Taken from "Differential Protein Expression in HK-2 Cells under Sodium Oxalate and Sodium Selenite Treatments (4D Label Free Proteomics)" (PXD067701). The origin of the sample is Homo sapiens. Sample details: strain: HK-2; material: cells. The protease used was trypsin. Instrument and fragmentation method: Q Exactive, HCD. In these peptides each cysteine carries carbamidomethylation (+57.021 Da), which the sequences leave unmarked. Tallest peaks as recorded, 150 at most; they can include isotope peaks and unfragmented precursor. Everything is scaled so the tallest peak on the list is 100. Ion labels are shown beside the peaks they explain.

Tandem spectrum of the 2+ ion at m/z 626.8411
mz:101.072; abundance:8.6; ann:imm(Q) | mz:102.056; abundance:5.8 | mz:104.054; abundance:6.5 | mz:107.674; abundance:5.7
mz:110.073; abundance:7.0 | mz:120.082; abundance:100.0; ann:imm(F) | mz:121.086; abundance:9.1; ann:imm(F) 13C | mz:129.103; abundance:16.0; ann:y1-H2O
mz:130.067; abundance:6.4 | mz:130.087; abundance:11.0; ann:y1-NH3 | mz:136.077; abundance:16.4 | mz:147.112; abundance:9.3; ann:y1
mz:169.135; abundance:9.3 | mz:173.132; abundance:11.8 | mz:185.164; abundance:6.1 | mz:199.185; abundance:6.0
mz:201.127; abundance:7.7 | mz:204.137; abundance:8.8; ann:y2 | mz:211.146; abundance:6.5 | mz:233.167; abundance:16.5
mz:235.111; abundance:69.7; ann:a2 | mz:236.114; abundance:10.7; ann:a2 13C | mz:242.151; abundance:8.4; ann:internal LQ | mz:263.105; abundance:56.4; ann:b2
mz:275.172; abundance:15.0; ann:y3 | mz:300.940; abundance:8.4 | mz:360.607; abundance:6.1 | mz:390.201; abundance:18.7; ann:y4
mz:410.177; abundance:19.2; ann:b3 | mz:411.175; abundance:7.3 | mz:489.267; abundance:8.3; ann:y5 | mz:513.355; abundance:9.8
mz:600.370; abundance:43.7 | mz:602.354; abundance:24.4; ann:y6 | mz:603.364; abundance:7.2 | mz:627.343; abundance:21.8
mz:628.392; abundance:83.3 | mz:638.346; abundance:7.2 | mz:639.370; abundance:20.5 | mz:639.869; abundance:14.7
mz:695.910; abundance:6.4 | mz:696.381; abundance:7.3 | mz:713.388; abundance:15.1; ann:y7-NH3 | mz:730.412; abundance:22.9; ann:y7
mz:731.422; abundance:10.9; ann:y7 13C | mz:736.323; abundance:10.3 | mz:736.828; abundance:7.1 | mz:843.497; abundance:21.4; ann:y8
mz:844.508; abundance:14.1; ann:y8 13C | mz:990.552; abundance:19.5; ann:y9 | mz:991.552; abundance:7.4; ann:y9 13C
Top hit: DFFLQLVDAGK
Certainty: 0.99
Mods: none
Formula: C59H89N13O17
Monoisotopic mass: 1251.6499 Da
Precursor mass error: +14.1 ppm
Explained intensity: 58%
Backbone bonds with an ion: 9 of 10
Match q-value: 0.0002
Termini: one end was not made by the enzyme
Order not shown by the fragments: D1-F2